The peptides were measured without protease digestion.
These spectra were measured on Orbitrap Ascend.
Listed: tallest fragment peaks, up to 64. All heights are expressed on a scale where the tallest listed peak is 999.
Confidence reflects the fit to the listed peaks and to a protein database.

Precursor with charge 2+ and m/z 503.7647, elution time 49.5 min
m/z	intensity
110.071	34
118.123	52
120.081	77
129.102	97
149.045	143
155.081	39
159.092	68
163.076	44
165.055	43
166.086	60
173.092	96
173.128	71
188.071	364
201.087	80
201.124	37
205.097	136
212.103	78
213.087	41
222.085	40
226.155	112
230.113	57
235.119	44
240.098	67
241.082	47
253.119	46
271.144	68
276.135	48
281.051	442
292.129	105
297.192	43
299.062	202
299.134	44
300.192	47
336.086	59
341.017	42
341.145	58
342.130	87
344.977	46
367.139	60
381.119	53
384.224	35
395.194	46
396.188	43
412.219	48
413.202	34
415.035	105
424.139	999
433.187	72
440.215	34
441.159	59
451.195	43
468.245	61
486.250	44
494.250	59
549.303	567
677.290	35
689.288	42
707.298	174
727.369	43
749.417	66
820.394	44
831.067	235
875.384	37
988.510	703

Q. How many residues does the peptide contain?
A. Number of residues: 9.

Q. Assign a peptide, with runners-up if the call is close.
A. QETVPKASF
Confidence in the match: 0.99
Could also be: none found

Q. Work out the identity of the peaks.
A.
m/z 120.081: F immonium
m/z 166.086: y1
m/z 230.113: a2
m/z 240.098: b2-H2O
m/z 241.082: b2-NH3
m/z 253.119: y2
m/z 341.145: b3-H2O
m/z 342.130: b3-NH3
m/z 412.219: b8-H2O²⁺
m/z 440.215: b4-H2O
m/z 549.303: y5
m/z 749.417: y7

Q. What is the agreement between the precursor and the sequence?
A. The error is +1.7 ppm, given a calculated m/z of 503.7638.